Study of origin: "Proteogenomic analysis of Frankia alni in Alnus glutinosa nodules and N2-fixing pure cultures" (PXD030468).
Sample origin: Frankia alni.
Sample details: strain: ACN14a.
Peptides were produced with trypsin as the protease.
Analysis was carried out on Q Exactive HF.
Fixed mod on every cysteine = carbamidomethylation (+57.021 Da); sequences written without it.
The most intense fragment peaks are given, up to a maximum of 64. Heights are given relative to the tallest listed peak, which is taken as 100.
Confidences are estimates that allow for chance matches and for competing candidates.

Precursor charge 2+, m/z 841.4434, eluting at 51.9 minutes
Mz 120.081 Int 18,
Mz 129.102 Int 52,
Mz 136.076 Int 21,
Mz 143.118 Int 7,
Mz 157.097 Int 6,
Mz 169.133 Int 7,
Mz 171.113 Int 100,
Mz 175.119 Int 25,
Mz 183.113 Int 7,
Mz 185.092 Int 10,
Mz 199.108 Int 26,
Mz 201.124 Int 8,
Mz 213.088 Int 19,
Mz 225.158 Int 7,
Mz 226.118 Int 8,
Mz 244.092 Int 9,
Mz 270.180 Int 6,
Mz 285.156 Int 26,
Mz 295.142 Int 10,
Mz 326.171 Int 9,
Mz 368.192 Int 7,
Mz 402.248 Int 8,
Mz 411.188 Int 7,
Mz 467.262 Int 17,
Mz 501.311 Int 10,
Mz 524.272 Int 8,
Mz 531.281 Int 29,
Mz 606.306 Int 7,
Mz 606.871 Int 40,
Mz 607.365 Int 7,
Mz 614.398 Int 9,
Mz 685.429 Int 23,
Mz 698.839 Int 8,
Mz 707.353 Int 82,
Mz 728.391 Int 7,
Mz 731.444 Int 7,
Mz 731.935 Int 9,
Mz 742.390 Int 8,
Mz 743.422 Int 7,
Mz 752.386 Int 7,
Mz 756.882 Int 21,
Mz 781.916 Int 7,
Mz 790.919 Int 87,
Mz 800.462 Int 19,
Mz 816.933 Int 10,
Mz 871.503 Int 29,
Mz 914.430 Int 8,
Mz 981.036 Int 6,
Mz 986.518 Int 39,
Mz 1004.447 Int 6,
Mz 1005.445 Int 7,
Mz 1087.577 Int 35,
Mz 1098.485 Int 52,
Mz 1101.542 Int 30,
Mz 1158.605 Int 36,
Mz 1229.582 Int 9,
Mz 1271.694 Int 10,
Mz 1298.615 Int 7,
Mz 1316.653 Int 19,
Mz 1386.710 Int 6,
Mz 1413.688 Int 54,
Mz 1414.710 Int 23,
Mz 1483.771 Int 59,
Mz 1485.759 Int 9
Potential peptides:
* TPPDLATDDAALVGVRA | 95%
Molecular formula: C72H120N20O26 | Intensity explained: 41% | Organism: Frankia alni | Stretches of unproven order: D9-A10, G14-A17
Fragment assignments: 171.113 [a2], 199.108 [b2], 270.180 [int LVG], 326.171 [int PDL], 402.248 [y4], 411.188 [b4], 501.311 [y5], 524.272 [b5], 614.398 [y6], 685.429 [y7], 742.390 [y15^2+], 781.916 [y16-H2O^2+], 790.919 [y16^2+], 871.503 [y9], 986.518 [y10], 1087.577 [y11], 1158.605 [y12], 1271.694 [y13], 1386.710 [y14], 1483.771 [y15]